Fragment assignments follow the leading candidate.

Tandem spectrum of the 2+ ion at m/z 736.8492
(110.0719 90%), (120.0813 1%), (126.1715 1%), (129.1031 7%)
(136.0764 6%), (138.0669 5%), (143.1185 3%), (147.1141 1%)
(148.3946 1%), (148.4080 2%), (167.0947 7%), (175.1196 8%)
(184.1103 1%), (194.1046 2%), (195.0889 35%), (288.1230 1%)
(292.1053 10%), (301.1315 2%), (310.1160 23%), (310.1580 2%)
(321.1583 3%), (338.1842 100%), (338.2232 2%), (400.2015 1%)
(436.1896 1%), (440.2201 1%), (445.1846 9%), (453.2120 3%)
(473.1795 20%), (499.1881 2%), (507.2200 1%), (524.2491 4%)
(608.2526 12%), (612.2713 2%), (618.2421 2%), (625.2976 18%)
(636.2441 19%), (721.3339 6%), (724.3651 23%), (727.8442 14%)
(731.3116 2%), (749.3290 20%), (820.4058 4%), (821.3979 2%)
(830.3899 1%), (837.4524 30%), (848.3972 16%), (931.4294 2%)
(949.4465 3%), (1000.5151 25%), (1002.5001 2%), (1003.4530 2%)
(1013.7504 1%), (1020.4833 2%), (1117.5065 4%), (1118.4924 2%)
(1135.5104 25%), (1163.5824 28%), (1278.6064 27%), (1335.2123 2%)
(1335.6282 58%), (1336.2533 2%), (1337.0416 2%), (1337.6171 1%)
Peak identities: imm(H) = 110.07 | imm(Y) = 136.08 | a2 = 167.09 | y1 = 175.12 | b2 = 195.09 | internal-TAD = 288.12 | b3-H2O = 292.11 | b3 = 310.12 | y2-NH3 = 321.16 | y2 = 338.18 | y3-NH3 = 436.19 | internal-YYL = 440.22 | a4 = 445.18 | y3 = 453.21 | b4 = 473.18 | internal-GDYY = 499.19 | y4-NH3 = 507.22 | y4 = 524.25 | a5 = 608.25 | y5 = 625.30 | b5 = 636.24 | a6 = 721.33 | y6 = 724.37 | parent-H2O++ = 727.84 | b6-H2O = 731.31 | b6 = 749.33 | a7 = 820.41 | b7-H2O = 830.39 | y7 = 837.45 | b7 = 848.40 | b8-H2O = 931.43 | b8 = 949.45 | y8 = 1000.52 | b9 = 1020.48 | b10-H2O = 1117.51 | b10 = 1135.51 | y9 = 1163.58 | y10 = 1278.61 | y11 = 1335.63
Match: HGDYYLVTADYR 0.99
Modified residues: none
Calculated monoisotopic mass: 1471.6732 Da
Bonds covered: 11 of 11
Protein: Alpha-1,4 glucan phosphorylase (C3Y92_00230, A0A4V0YQB8)
Location: 752-763
Measured neutral mass: 1471.684 Da

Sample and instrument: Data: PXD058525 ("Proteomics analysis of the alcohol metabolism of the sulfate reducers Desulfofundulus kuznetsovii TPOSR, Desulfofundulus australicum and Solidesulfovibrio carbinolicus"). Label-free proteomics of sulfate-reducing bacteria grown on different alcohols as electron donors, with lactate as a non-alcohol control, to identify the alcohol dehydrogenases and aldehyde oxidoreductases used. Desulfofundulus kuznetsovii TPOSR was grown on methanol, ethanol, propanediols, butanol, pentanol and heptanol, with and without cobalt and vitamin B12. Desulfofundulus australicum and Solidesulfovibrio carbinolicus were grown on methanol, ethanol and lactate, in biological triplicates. Experimental condition: material: cells; genotype: wild type; treatment: electron donor: methanol; dose: 20 mM; medium: sulfate basal medium with cobalt and vitamin B12; time: mid-exponential phase. Digestion was done with trypsin. Fragment spectra were generated by HCD and measured on Orbitrap Exploris 480.